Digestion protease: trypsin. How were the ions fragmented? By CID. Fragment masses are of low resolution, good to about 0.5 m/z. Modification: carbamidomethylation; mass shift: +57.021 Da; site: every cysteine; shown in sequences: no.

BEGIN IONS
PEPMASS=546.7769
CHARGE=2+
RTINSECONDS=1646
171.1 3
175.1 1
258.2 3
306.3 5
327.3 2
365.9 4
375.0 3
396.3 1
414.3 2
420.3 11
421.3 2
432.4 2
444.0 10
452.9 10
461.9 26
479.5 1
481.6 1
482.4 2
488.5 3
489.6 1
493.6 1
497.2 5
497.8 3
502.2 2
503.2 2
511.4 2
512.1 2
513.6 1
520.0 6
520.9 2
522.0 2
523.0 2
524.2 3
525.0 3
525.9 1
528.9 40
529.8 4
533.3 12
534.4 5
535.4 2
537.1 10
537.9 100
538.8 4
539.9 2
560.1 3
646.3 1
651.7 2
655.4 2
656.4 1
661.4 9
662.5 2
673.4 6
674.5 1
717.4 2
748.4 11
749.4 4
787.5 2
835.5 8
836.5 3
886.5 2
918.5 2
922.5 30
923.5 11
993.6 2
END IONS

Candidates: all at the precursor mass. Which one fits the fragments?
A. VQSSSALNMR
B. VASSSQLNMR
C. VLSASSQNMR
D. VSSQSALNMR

B. Match counts for b and y ions: 11 for A, 19 for B, 8 for C and 11 for D.

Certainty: very high
Ion assignments: 171.1 [b2], 258.2 [b3], 306.3 [y2], 327.3 [b4-H2O], 420.3 [y3], 421.3 [y3 isotope], 452.9 [y8-H2O++], 461.9 [y8++], 533.3 [y4], 534.4 [y4 isotope], 537.9 [prec-H2O++], 661.4 [y5], 662.5 [y5 isotope], 673.4 [b7], 674.5 [b7 isotope], 748.4 [y6], 749.4 [y6 isotope], 787.5 [b8], 835.5 [y7], 836.5 [y7 isotope], 918.5 [b9], 922.5 [y8], 923.5 [y8 isotope]